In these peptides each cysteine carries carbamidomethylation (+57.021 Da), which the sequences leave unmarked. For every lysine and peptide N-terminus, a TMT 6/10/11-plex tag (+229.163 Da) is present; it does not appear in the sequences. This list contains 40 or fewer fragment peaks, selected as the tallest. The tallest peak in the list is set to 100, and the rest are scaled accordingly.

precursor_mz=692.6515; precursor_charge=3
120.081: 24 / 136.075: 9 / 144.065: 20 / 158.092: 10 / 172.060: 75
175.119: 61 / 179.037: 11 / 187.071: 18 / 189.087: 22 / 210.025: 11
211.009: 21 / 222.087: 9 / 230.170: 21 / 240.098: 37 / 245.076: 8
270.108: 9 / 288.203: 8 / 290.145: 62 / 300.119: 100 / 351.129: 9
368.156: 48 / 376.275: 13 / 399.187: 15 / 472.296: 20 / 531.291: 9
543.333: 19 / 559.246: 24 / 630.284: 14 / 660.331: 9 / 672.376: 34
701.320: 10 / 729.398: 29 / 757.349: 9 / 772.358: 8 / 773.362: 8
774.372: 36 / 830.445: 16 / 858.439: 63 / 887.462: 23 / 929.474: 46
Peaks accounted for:
y1-NH3	158.092
y1	175.119
EG internal	187.071
intact tag	230.170
ED internal	245.076
PGD internal	270.108
y2	290.145
b2	472.296
b3	543.333
y5	559.246
y6	630.284
b4	672.376
y7	701.320
b5	729.398
y8	772.358
a6	830.445
b6	858.439
b7	929.474
Ranking:
1. LEAEGEAMEDAAAPGDDR, 0.99
Modified residues: only the fixed ones; Molecular formula: C81[13C]4H135N22[15N]O35S; Intensity explained: 47%; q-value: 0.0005; Protein: Isoform 2 of NADH dehydrogenase [ubiquinone] flavoprotein 3, mitochondrial (NDUFV3, P56181-2); Location: 400-417; Organism: Homo sapiens; Observed mass: 2074.933 Da

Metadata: The sample was obtained from Homo sapiens. Experimental condition: strain: KKU-055; material: biliary tract cancer cells; extract: whole proteome. The proteins had been digested by trypsin. Data were collected on Q Exactive.